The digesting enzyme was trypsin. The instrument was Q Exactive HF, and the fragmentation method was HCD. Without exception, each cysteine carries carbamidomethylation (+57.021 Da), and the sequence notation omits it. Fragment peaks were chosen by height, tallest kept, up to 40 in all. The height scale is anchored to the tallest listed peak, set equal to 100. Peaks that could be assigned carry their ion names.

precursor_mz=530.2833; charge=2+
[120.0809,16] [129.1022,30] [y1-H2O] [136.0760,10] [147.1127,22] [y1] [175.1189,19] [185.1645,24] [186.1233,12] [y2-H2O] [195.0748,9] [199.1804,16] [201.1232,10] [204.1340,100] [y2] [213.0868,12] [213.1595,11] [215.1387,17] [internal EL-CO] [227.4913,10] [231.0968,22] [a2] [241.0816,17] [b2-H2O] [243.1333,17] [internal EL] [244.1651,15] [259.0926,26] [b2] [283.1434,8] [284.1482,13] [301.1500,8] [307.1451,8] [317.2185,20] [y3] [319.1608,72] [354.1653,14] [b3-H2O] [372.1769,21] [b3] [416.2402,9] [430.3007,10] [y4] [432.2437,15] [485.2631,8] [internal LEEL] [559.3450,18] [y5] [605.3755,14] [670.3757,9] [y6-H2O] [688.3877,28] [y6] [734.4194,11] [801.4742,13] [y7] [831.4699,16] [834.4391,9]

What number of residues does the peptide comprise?
Residues: 9.

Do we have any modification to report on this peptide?
No, none.

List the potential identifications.
1. EELEELIGK - firm

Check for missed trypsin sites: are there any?
No, none.

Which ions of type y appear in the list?
y1, y2, y3, y4, y5, y6 and y7.

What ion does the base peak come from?
The ion observed at m/z 204.1340 is y2. It represents the last 2 residues (GK), charge 1+.